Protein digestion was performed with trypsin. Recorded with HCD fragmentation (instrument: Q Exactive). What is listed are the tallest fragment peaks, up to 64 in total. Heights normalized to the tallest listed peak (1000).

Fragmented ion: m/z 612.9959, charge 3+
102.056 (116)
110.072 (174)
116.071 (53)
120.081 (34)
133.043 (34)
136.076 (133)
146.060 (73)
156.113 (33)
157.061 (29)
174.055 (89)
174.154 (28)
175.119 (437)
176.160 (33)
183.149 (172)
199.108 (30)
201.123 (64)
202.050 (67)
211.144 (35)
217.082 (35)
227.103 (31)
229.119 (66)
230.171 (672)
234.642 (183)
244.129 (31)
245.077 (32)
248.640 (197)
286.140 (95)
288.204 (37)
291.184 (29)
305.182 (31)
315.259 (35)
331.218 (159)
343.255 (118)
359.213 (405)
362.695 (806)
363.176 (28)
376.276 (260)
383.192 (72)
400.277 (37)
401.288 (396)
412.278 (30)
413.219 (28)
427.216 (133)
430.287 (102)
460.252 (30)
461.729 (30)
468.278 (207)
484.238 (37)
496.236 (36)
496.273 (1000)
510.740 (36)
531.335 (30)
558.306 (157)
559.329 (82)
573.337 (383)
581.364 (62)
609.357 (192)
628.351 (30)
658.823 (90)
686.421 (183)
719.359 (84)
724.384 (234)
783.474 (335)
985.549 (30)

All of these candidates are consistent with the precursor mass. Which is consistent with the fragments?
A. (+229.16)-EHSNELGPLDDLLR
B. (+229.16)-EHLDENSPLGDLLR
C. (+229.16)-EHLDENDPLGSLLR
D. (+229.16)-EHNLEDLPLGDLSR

Best fit: B

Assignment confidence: 99%
Explained peaks: y1 +R (175.12), y2 +L (288.20), y3 +L (401.29), y5 +GD (573.34), y6 +L (686.42), y7 +P (783.47), b1 +(+229.16)-E (359.21), b2 +H (496.27), b2 2+ (248.64), b3 +L (609.36), b3 2+ (305.18), b4 +D (724.38), b4 2+ (362.70), b5 2+ +E (427.22), b6 2+ +N (484.24), a1 (331.22), a2 (468.28), a3 (581.36), internal PL-CO (183.15), internal LD-CO (201.12), internal PL (211.14), internal DE-CO (217.08), internal LD (229.12), internal DE (245.08), internal LGD (286.14), internal PLGD (383.19), immonium E (102.06), immonium H (110.07), tag ion (230.17)